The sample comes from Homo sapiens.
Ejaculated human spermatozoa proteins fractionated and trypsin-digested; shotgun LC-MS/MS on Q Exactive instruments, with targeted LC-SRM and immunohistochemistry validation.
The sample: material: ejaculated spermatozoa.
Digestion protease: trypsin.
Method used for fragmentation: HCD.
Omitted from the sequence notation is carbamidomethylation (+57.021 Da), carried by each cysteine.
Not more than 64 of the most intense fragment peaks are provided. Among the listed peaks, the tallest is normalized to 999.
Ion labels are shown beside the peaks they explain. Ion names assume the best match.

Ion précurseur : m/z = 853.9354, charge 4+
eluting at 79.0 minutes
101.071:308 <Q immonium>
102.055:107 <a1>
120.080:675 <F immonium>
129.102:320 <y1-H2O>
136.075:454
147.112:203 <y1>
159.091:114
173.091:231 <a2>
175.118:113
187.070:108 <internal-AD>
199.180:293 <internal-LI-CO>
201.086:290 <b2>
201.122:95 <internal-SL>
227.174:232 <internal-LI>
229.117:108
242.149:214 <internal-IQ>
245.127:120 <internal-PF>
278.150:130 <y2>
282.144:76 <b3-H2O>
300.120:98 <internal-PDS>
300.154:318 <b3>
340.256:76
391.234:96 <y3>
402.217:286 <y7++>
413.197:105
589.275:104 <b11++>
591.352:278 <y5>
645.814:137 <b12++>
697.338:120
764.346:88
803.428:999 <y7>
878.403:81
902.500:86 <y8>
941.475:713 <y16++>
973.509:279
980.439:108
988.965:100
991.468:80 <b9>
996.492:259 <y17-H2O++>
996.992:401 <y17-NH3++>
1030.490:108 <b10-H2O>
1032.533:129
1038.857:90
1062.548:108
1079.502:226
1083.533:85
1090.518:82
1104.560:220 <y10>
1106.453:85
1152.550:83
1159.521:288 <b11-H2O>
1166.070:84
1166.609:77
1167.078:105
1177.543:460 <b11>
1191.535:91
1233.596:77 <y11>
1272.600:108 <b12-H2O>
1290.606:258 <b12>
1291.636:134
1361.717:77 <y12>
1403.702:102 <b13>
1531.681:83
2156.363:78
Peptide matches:
1. EAVADRTTFGELIQPFFEKEMAVPDSLLMK [secure, 99%]
Formula: C154H242N36O47S2 | Precursor mass error: +0.9 ppm | Backbone bonds with an ion: 16 of 29 | From protein: Adenylate kinase 8 (AK8, Q96MA6) | Location: 305-334 | Taxon: Homo sapiens | Order not shown by the fragments: E1-A2, A4-F9, G10-E11, P15-E18, M21-A22, P24-D25, S26-L27